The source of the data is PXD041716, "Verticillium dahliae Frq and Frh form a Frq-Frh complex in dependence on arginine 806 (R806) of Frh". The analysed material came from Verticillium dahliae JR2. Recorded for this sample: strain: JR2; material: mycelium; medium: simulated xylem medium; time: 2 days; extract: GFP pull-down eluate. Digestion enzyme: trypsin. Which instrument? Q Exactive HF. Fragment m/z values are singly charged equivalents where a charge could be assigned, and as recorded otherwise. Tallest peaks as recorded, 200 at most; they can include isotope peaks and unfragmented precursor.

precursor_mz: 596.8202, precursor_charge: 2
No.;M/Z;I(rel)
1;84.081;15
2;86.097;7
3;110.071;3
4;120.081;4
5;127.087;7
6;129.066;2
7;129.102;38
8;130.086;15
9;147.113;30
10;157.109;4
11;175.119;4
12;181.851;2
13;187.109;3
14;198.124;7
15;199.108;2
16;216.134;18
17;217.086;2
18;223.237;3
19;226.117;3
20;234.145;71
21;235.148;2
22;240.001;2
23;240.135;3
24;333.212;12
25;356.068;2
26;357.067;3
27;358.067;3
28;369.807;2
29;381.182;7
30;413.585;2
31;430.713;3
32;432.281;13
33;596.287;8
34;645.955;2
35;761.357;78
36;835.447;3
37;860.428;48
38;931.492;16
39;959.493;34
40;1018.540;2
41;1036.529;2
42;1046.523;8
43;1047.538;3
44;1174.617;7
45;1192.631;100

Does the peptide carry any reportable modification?
No, none to report.

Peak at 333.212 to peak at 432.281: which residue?
With a residue mass of 99.068, valine (V) matches the gap of 99.069.

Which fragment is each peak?
147.113 is y1; 234.145 is y2; 333.212 is y3; 432.281 is y4; 1036.529 is y10; 761.357 is b7; 381.182 is b7^2; 860.428 is b8; 430.713 is b8^2; 959.493 is b9; 1046.523 is b10; 129.102 is y1-H2O; 130.086 is y1-NH3; 216.134 is y2-H2O; 931.492 is a9; 1192.631 is parent; 187.109 is internal-VS; 84.081 is immonium K-NH3; 235.148 is y2+i

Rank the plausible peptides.
RPYSAADVVSK (prob. 99%)

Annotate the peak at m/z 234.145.
The ion y2 gives the peak at m/z 234.145; it corresponds to the last 2 residues (SK), charge 1+.